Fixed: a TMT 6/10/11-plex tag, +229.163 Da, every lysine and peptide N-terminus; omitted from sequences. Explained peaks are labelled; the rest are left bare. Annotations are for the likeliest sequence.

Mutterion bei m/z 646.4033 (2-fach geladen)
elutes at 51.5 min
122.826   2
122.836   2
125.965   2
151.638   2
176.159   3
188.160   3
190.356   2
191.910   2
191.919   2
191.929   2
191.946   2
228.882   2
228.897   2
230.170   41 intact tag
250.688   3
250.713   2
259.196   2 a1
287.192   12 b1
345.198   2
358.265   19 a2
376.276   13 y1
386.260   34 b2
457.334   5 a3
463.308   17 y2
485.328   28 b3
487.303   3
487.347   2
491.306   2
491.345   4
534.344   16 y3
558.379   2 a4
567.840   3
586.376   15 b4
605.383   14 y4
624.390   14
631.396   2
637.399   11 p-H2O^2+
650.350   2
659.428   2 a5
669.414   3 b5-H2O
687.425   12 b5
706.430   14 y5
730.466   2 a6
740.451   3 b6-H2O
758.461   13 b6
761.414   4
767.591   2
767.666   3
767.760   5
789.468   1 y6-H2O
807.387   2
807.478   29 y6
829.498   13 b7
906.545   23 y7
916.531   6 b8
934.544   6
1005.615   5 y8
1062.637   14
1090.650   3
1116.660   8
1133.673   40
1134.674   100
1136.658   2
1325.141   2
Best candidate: GVVTTAASK
Match confidence: confident, 99%
Elemental formula: C51[13C]8H104N12[15N]2O17
Matched intensity: 58%
Bonds covered: 8 of 8
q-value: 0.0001
From protein: Glutamyl-tRNA(Gln) amidotransferase subunit A (gatA, A0AAC9Q1W1)
Protein's organism: Lacticaseibacillus rhamnosus

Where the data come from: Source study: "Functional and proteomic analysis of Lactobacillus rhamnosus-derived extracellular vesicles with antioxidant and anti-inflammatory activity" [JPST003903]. The sample was taken from Lacticaseibacillus rhamnosus. Digestion was done with trypsin. How were the ions fragmented? By HCD.